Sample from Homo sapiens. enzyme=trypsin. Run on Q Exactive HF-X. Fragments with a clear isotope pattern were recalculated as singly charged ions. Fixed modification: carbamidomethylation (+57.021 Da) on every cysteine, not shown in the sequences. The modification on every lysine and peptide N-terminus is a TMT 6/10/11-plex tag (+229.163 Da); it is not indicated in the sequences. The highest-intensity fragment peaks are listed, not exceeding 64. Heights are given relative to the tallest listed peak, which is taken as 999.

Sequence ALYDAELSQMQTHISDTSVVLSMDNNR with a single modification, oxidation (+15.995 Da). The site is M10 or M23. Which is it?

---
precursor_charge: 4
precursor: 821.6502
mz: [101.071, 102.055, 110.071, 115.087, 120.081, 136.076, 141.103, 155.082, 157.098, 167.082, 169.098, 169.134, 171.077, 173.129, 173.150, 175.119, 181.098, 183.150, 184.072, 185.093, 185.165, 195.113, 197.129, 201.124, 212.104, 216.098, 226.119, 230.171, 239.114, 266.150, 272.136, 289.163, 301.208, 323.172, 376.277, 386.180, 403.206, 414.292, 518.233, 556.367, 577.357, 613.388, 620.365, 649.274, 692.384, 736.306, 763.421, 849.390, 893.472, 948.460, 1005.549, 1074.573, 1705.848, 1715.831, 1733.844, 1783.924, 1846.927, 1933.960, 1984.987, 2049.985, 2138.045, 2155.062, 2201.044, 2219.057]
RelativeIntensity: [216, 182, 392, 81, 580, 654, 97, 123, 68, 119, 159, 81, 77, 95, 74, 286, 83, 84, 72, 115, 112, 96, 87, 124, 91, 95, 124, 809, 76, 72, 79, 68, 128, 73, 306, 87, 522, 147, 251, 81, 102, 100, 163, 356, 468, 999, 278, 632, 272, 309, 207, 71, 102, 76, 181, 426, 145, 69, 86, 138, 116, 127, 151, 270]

The observation of y5+ at 649.274, y6+ at 736.306 and y7+ at 849.390 is consistent with M10 and inconsistent with M23. M10 bears the modification, and the peptide is ALYDAELSQM[Oxidation]QTHISDTSVVLSMDNNR.

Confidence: 98%
Fragment annotation: y1+ at 175.119, y2+ at 289.163, y3+ at 403.206, y4+ at 518.233, y5+ at 649.274, y6+ at 736.306, y7+ at 849.390, y8+ at 948.460, b1+ at 301.208, b2+ at 414.292, b3+ at 577.357, b4+ at 692.384, b5+ at 763.421, b7+ at 1005.549, b13+ at 1733.844, b14+ at 1846.927, b15+ at 1933.960, y2-NH3+ at 272.136, y3-NH3+ at 386.180, b8-H2O+ at 1074.573, b13-H2O+ at 1715.831, b16-CH4SO+ at 1984.987, b18-H2O+ at 2219.057, a13+ at 1705.848, int LS-CO at 173.129, int LS at 201.124, int SQ at 216.098, int TH at 239.114, imm(Q) at 101.071, imm(E) at 102.055, imm(H) at 110.071, imm(Y) at 136.076, whole tag at 230.171